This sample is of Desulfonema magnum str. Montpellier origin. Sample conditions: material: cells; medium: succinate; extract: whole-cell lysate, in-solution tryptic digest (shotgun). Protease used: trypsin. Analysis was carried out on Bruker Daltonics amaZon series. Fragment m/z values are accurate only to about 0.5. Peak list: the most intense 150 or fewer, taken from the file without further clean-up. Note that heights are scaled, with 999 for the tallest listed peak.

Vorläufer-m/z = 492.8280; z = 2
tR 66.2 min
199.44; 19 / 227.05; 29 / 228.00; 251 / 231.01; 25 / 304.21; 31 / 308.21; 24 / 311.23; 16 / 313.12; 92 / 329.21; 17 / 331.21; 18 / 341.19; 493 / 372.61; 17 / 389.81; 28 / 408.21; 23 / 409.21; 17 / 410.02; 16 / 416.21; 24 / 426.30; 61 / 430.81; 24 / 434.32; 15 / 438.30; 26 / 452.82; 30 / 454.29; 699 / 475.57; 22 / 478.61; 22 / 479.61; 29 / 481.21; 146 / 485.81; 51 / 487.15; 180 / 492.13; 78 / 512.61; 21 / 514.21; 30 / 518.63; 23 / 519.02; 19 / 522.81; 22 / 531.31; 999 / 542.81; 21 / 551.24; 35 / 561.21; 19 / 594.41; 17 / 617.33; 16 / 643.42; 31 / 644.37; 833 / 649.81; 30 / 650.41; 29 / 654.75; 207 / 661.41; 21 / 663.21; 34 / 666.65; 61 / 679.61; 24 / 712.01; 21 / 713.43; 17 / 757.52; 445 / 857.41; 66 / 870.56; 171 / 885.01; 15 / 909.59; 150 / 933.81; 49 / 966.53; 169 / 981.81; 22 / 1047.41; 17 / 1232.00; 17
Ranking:
* ARILRDLK - 40%
* something else - 60%
Precursor neutral mass: 983.641 Da
Peaks accounted for: 531.31 [y(4)]; 644.37 [y(5)]; 757.52 [y(6)]; 228.00 [b(2)]; 341.19 [b(3)]; 454.29 [b(4)]; 514.21 [y(4)-NH3]; 313.12 [a(3)]; 426.30 [a(4)]